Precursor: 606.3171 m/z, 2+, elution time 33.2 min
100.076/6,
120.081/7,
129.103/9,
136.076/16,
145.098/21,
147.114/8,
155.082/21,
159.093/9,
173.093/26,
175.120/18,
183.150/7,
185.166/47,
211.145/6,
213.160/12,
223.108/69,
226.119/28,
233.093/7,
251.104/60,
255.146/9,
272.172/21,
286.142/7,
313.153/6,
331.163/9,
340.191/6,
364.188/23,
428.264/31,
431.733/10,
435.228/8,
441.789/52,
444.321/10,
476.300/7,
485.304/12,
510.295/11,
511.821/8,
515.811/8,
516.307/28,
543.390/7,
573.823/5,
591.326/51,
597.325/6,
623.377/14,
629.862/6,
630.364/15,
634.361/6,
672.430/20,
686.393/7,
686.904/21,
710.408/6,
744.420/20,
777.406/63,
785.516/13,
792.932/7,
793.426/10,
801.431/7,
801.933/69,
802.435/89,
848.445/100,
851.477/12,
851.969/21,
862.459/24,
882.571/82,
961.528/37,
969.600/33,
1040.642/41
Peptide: SYIAWYGVPR
Confidence: near certain, 99%
Molecular formula: C59H82N14O14 | Monoisotopic mass: 1210.6135 Da | Error: +5.1 ppm | Explained intensity: 36% | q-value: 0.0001 | Protein match: AAA domain-containing protein (SAMN02745219_02353, A0A1M6IJX8) | Observed mass: 1210.620 Da
Explained peaks:
immonium Y: 136.076
immonium W: 159.093
y1+: 175.120
a2+: 223.108
b2-H2O+: 233.093
b2+: 251.104
y2-NH3+: 255.146
y2+: 272.172
b3+: 364.188
y4+: 428.264
b4+: 435.228
y5+: 591.326
y6+: 777.406
y7+: 848.445
y8+: 961.528
Probable co-eluting peptide: ATASPIEVALLK, 2+, precursor 606.87. Ions: y1+ 147.114, b2+ 173.093, b4+ 331.163, y4+ 444.321, y5+ 543.390, y6+ 672.430, y7+ 785.516, y8+ 882.571, y9+ 969.600, y10+ 1040.642

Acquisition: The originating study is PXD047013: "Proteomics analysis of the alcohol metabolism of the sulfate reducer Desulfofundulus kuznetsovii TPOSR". Species: Desulfofundulus sp. TPOSR. Recorded for this sample: strain: TPOSR (DSM 110707); genome: GCF_011393055.1; material: cells; treatment: lactate (20 mM) as electron donor; time: mid-exponential phase. The sample was digested using trypsin. The spectra come from Orbitrap Exploris 480, and fragmentation was by HCD.